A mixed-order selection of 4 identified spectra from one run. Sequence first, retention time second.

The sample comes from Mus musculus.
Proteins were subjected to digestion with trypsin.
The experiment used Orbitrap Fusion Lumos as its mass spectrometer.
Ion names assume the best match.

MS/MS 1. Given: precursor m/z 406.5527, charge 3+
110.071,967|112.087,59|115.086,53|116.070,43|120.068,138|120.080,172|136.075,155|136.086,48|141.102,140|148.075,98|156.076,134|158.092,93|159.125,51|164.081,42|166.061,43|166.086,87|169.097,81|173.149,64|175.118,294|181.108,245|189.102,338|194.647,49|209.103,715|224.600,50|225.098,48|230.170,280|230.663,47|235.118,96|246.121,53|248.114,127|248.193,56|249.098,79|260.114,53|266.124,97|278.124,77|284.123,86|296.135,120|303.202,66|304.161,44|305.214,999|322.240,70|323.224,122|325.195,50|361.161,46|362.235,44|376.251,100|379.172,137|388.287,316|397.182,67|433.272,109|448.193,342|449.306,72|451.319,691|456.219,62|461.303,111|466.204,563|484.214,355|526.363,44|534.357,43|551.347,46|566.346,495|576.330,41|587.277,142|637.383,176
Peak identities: {"y1 +K[TMTpro]": 451.32, "y2 +D": 566.35, "y3 +A": 637.38, "b2 +HA": 209.10, "b3 +S": 296.14, "b4 +T": 397.18, "b5 +S": 484.21, "b3-H2O": 278.12, "b4-H2O": 379.17, "b5-H2O": 466.20, "a2": 181.11, "a5": 456.22, "internal PA-CO": 141.10, "internal PA": 169.10, "internal PAD": 284.12, "imm(H)": 110.07, "tag ion": 305.21}
Hits:
* HASTSPADK[TMTpro] (99%)
Eluted at 18.1 min

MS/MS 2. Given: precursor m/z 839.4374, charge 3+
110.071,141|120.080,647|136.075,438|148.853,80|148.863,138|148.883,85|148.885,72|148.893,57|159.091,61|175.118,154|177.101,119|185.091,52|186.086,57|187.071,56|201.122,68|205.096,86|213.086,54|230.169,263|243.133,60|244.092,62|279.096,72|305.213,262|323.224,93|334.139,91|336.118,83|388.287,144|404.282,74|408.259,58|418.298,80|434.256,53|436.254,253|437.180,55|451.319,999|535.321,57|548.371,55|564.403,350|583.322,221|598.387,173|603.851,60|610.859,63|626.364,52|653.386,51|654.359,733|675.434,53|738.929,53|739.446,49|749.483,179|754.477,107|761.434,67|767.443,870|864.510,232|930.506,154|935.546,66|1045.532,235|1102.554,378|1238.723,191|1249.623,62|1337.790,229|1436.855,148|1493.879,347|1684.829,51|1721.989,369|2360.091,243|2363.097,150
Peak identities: {"y1 +K[TMTpro]": 451.32, "y2 +I": 564.40, "y4 +GQ": 749.48, "b1 +[TMTpro]-M": 436.25, "b2 +F": 583.32, "b3 +A": 654.36, "b4 +I": 767.44, "b5 +Y": 930.51, "b6 +D": 1045.53, "b7 +G": 1102.55, "b8 +F": 1249.62, "y3-NH3": 675.43, "a1": 408.26, "a3": 626.36, "a4": 739.45, "internal GF-CO": 177.10, "internal AN": 186.09, "internal EG": 187.07, "internal GF": 205.10, "internal YD": 279.10, "internal GFE": 334.14, "internal YDG": 336.12, "imm(F)": 120.08, "imm(Y)": 136.08, "tag ion": 305.21}
Hits:
* [TMTpro]-MFAIYDGFEGFANGQIK[TMTpro] (90%)
Eluted at 120.2 min

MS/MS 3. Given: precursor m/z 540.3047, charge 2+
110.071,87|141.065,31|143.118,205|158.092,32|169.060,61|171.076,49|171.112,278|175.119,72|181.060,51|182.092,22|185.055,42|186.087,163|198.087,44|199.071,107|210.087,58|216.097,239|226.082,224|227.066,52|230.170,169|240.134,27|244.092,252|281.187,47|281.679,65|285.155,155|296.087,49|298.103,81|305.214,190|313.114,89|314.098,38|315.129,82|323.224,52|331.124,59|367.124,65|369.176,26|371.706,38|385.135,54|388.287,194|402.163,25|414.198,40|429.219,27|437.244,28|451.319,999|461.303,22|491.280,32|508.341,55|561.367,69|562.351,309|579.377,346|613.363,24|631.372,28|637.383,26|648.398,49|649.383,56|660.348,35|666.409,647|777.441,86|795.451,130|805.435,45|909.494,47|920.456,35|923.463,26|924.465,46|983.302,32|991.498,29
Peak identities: {"y1 +K[TMTpro]": 451.32, "y2 +Q": 579.38, "y3 +S": 666.41, "y4 +E": 795.45, "y5 +N": 909.49, "b2 +VA": 171.11, "b3 +N": 285.16, "b4 +E": 414.20, "y2-H2O": 561.37, "y2-NH3": 562.35, "y3-H2O": 648.40, "y3-NH3": 649.38, "y4-H2O": 777.44, "a2": 143.12, "internal AN-CO": 158.09, "internal AN": 186.09, "internal SQ-H2O": 198.09, "internal SQ": 216.10, "internal NE-H2O": 226.08, "internal NE": 244.09, "internal NES-H2O": 313.11, "internal ANE": 315.13, "internal NES": 331.12, "internal ANES": 402.16, "tag ion": 305.21}
Hits:
* VANESQK[TMTpro] (98%)
Eluted at 18.2 min

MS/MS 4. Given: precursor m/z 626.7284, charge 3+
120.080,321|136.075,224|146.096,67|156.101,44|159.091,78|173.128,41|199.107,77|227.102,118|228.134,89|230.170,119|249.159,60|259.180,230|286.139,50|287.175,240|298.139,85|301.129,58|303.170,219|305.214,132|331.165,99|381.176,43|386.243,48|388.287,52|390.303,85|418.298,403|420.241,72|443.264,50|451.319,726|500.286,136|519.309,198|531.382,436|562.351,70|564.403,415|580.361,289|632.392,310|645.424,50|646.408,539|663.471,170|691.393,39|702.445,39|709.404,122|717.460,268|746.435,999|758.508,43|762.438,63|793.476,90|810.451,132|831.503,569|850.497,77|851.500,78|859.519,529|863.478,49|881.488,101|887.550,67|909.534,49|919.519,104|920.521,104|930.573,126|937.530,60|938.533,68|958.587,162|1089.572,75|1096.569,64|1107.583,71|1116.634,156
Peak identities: {"y1 +K[TMTpro]": 451.32, "y2 +I": 564.40, "y3 +V": 663.47, "b1 +[TMTpro]-I": 418.30, "b2 +L": 531.38, "b3 +W": 717.46, "b4 +N": 831.50, "b5 +V": 930.57, "b7 +AD": 1116.63, "a1": 390.30, "internal VAD": 286.14, "imm(W)": 159.09, "tag ion": 305.21}
Hits:
* [TMTpro]-ILWNVADVVIK[TMTpro] (99%)
Eluted at 123.7 min